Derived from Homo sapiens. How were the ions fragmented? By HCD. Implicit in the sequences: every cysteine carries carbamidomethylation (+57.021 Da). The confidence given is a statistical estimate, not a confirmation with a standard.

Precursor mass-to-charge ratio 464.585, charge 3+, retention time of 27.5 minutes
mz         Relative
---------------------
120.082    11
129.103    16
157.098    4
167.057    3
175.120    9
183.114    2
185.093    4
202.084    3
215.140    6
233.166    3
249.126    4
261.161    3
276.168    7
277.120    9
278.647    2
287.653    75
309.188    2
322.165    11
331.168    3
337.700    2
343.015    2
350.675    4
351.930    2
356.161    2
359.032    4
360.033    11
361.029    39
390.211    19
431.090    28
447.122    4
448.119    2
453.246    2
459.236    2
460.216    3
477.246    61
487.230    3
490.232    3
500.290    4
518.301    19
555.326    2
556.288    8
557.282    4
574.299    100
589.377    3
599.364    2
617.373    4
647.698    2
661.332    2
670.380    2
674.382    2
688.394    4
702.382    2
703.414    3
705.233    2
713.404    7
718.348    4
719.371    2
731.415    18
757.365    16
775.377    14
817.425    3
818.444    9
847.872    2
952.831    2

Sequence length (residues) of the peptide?
Residue count: 13.

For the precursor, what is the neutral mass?
1390.733 Da. Working: subtract the proton mass 1.00728 from the m/z, then multiply by 3.

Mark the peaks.
y1 +R at 175.120 | y2 +T at 276.168 | y3 +N at 390.211 | y4 +S at 477.246 | y5 +P at 574.299 | y5 2+ at 287.653 | y6 +S at 661.332 | y6 2+ at 331.168 | y7 +G at 718.348 | y8 +G at 775.377 | b4 at 518.301 | b5 +V at 617.373 | b5 2+ at 309.188 | b6 2+ +G at 337.700 | b7 +G at 731.415 | b8 +S at 818.444 | y4-H2O at 459.236 | y4-NH3 at 460.216 | y5-H2O at 556.288 | y5-H2O 2+ at 278.647 | y6-H2O 2+ at 322.165 | y7-H2O 2+ at 350.675 | y8-H2O at 757.365 | b4-H2O at 500.290 | b5-H2O at 599.364 | b7-H2O at 713.404 | a5 at 589.377 | a7 at 703.414 | internal-VG-CO at 129.103 | internal-VG at 157.098 | internal-SP at 185.093 | internal-SN at 202.084 | internal-LF-CO at 233.166 | internal-FE-CO at 249.126 | internal-LF at 261.161 | internal-FE at 277.120 | F immonium at 120.082

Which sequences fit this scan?
1) KLFEVGGSPSNTR, confident, 99%

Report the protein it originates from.
Serine/threonine-protein phosphatase 2B catalytic subunit gamma isoform (PPP3CC, P48454), residues 96 to 108.